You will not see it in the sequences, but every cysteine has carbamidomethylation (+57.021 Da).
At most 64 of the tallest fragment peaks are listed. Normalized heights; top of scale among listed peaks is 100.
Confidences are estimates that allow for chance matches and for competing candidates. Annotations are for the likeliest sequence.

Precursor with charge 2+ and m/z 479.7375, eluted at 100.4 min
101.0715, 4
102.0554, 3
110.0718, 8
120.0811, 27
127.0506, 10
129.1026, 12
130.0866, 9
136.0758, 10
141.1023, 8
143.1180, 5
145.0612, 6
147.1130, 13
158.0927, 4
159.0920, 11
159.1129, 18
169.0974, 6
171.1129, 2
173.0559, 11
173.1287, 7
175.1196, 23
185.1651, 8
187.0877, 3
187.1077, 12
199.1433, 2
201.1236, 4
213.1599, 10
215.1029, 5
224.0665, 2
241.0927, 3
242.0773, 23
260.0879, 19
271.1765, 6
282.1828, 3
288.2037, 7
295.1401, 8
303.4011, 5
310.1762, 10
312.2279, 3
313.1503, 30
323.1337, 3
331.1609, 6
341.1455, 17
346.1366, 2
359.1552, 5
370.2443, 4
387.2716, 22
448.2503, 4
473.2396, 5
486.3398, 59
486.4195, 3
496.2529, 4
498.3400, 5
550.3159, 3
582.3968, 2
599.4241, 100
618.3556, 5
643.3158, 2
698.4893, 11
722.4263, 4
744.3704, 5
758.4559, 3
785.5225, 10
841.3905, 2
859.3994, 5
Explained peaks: [(147.1130, "y1 +K"), (310.1762, "y2 +Y"), (496.2529, "y3 +W"), (744.3704, "y5 +TF"), (859.3994, "y6 +D"), (215.1029, "b2 +VD"), (129.1026, "y1-H2O"), (130.0866, "y1-NH3"), (841.3905, "y6-H2O"), (187.1077, "a2"), (120.0811, "imm. F"), (136.0758, "imm. Y"), (159.0920, "imm. W")]
Proposed sequence: VDTFWYK
Match probability: 99%
Modified residues: none
Molecular formula: C48H63N9O12
Calculated mass: 957.4596 Da
Matched intensity: 19%
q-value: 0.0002
Protein: Laforin (EPM2A, O95278)
Observed mass: 957.460 Da
Looks chimeric with: GDSVIVVLR [z=2] - b2 173.0559, y1 175.1196, b3 260.0879, y2 288.2037, b4 359.1552, y3 387.2716, y4 486.3398, y5 599.4241, y6 698.4893, y7 785.5225

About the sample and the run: Sample from Homo sapiens. Conditions of this sample: material: brain tissue; clinical group: idiopathic Parkinson's disease. Digestion: trypsin. Instrument: Q Exactive HF, HCD.